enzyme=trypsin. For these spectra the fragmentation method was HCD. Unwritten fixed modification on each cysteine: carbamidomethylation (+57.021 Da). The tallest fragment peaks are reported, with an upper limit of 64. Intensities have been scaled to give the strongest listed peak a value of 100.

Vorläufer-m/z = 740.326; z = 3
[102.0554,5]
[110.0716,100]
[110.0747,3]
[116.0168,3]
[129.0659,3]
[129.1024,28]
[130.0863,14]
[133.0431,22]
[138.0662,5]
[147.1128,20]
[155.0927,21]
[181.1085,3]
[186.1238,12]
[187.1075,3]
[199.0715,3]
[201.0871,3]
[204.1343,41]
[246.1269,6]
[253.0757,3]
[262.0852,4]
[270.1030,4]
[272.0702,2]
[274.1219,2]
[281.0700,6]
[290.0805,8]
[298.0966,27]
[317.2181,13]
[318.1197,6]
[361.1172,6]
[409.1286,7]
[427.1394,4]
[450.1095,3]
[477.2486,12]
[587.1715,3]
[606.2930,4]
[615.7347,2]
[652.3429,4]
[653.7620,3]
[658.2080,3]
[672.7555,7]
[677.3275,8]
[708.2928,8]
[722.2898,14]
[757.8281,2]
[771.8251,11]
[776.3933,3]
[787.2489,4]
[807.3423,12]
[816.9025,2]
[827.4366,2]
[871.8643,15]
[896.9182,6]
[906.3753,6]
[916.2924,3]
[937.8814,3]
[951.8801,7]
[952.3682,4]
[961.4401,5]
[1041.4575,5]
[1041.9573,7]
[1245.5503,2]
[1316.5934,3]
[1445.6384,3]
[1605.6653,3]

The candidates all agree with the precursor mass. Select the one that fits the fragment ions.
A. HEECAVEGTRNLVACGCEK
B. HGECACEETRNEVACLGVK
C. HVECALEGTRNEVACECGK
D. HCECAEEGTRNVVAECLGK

HCECAEEGTRNVVAECLGK, option D.

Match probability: 99%
Annotated peaks: E immonium = 102.06, H immonium = 110.07, y1-18 = 129.10, y1-17 = 130.09, C(cam) immonium = 133.04, y1 = 147.11, y2-18 = 186.12, y2-17 = 187.11, internal-AE = 201.09, y2 = 204.13, internal-CL-28 = 246.13, internal-CE-28 = 262.09, a2 = 270.10, internal-CE-18 = 272.07, internal-CL = 274.12, internal-CE = 290.08, b2 = 298.10, y3 = 317.22, internal-ECA = 361.12, b3-18 = 409.13, b3 = 427.14, internal-CEC = 450.11, y4 = 477.25, b4 = 587.17, y5 = 606.29, b10^2 = 615.73, y12^2 = 652.34, b5 = 658.21, b11^2 = 672.76, y6 = 677.33, b12^2 = 722.29, b13^2 = 771.83, y7 = 776.39, b6 = 787.25, b14^2 = 807.34, y15^2 = 816.90, b15^2 = 871.86, y16^2 = 896.92, b7 = 916.29, b16^2 = 951.88, y17^2 = 961.44, y18^2 = 1041.46, y18^2+i = 1041.96